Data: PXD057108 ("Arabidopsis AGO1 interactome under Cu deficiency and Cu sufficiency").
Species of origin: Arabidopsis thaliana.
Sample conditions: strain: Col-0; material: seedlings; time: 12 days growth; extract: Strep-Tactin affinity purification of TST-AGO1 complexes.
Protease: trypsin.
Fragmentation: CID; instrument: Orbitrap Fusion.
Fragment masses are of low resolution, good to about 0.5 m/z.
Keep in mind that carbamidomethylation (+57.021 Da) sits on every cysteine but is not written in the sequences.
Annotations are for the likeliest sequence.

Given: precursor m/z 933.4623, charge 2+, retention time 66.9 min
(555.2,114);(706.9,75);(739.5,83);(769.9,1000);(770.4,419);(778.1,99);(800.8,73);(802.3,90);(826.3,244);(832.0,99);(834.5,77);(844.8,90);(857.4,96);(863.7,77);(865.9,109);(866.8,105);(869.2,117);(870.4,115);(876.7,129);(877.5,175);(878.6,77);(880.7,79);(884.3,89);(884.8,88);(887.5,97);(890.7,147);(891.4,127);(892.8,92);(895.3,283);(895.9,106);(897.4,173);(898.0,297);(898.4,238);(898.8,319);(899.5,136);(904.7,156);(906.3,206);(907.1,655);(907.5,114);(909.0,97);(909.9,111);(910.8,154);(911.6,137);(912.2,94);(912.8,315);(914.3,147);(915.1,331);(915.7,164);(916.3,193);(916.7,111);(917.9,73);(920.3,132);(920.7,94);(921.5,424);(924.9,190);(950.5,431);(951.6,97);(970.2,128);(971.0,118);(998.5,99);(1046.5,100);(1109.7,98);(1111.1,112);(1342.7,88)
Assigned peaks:
  739.5 y6
  950.5 y8 +PN
  1342.7 y11 +DNY
  769.9 y13²⁺ +PV
  898.4 b8-H2O
  951.6 y8 M+1
Assignment: VDIPVDNYPNFNFVGR (confidence 0.90)
Elemental formula: C86H124N22O25; Precursor mass error: -0.4 ppm; Intensity explained: 18%; Bond coverage: 4 of 15; Observed mass: 1864.910 Da; Residues the ladder does not order: V1-I3, P4-V5, D6-Y8, P9-N10, F11-R16